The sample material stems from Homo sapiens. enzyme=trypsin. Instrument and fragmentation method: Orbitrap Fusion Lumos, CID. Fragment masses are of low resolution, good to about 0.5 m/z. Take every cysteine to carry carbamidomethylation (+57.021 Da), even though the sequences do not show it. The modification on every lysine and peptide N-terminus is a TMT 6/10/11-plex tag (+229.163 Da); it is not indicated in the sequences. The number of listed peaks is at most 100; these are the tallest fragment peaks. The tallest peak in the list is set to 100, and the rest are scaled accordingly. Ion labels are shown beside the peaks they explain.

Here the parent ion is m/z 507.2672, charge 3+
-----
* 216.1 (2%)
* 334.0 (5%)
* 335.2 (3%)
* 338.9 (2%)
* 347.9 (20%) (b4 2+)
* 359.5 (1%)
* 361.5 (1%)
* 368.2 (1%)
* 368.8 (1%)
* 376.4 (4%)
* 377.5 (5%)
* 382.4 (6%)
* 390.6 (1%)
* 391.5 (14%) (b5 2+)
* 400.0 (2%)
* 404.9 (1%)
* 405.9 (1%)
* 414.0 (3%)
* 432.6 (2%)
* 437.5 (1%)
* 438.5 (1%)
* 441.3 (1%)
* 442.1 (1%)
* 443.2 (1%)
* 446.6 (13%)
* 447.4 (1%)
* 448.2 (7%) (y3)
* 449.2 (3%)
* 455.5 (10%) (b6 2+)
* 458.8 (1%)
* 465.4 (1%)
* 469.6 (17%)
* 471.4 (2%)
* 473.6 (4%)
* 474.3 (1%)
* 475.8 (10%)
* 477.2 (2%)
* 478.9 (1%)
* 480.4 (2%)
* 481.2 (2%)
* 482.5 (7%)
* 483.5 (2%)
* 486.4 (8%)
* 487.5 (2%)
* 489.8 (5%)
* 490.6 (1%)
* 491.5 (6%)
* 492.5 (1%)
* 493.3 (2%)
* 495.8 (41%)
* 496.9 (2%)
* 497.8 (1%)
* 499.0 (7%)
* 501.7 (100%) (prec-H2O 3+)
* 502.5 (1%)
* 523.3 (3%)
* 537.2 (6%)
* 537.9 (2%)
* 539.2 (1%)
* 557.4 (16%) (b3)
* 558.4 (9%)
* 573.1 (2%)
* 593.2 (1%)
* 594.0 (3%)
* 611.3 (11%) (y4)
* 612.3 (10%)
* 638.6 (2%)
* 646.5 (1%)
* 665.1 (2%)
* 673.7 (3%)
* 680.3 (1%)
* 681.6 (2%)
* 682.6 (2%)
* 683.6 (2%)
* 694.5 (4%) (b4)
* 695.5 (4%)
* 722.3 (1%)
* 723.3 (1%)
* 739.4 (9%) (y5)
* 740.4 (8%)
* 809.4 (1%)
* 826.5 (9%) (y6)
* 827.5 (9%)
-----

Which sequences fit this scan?
VIDHSQYLCR (prob. 99%)

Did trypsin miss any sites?
No, none.

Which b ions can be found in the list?
b3, b4, b5 and b6.

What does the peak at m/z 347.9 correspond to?
m/z 347.9 is due to b4 2+, that is, the first 4 residues (VIDH), charge 2+.